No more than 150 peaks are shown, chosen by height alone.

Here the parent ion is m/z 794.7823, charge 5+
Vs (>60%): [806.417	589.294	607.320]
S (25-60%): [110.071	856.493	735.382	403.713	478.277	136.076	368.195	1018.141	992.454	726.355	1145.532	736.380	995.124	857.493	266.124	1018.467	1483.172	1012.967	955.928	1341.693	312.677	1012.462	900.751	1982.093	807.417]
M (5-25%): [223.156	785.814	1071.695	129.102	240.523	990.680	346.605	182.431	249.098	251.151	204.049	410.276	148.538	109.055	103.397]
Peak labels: 110.071 immonium H | 136.076 immonium Y | 223.156 internal-IH-CO | 249.098 b2-NH3 | 251.151 internal-IH | 266.124 b2 | 368.195 b6^2+ | 403.713 b7^2+ | 478.277 b4 | 589.294 y5 | 607.320 b5 | 726.355 y6 | 735.382 b6 | 736.380 b6 M+1 | 806.417 b7 | 807.417 b7 M+1 | 955.928 y17^2+ | 992.454 y8 | 1012.462 y18^2+ | 1012.967 y18^2+ M+1
Shortlist:
1. HQVLEQALADYAQTIHQLAASSQDMIDHEHPESTR 0.90
Modifications: none
Calculated monoisotopic mass: 3968.8711 Da
Error: +1.0 ppm
Explained intensity: 58%
Backbone bonds with an ion: 10 of 34
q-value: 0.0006
Organism: Homo sapiens
Measured neutral mass: 3968.875 Da

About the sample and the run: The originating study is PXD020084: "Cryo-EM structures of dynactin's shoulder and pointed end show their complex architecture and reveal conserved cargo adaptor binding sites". Sample species: Homo sapiens. Recorded for this sample: run type: fraction series; material: purified dynactin complex from brain; treatment: BS3 crosslinking; dose: 1.5 mM BS3; time: 2 hours crosslinking at 4 °C; extract: strong cation exchange crosslink enrichment; fraction: SCX fractions 22-23. Enzymatic digestion was performed using trypsin. Instrument used: Orbitrap Fusion Lumos.